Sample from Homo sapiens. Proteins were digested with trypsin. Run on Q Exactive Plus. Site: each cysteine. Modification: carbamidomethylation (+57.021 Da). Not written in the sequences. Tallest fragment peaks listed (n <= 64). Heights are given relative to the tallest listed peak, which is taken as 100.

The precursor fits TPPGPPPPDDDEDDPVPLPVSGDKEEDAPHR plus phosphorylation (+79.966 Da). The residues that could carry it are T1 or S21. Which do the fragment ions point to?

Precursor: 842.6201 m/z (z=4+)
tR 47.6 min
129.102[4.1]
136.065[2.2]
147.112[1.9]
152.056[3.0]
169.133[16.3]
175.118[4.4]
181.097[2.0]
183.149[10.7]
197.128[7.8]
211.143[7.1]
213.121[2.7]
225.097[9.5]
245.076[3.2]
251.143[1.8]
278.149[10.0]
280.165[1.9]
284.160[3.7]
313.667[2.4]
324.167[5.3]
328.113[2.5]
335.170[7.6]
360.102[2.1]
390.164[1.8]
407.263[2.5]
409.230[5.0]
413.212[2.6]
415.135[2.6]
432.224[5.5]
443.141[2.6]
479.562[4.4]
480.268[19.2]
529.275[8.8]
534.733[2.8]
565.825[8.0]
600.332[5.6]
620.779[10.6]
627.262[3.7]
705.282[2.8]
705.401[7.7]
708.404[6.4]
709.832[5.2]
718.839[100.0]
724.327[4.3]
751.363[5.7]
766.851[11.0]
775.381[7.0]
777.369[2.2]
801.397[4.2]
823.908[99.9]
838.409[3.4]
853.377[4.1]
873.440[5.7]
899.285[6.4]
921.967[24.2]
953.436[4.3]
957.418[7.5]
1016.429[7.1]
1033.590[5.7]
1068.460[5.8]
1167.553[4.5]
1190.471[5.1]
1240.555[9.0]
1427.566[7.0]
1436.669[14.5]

Modification at T1 explains y13(2+) at 718.839, y15(2+) at 823.908 and y17(2+) at 921.967; modification at S21 does not. site: T1 | peptide: T(ph)PPGPPPPDDDEDDPVPLPVSGDKEEDAPHR.

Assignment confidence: 0.99
Fragment ions:
169.133,int. PV-CO
175.118,y1
181.097,b2-H3PO4
183.149,int. PL-CO
197.128,int. PV
211.143,int. PL
245.076,int. DE
278.149,b3-H3PO4
284.160,int. PVS
328.113,int. PDD
335.170,b4-H3PO4
360.102,int. DDE
407.263,int. PVPL
409.230,y3
415.135,b4-H2O
432.224,b5-H3PO4
443.141,int. PDDD
479.562,y13(3+)
480.268,y4
529.275,b6-H3PO4
620.779,y11(2+)
709.832,y13-H2O(2+)
718.839,y13(2+)
775.381,y14(2+)
823.908,y15(2+)
838.409,b9-H3PO4
853.377,y7
873.440,y16(2+)
921.967,y17(2+)
953.436,b10-H3PO4
1068.460,b11-H3PO4
1240.555,y11
1427.566,b14-H3PO4
1436.669,y13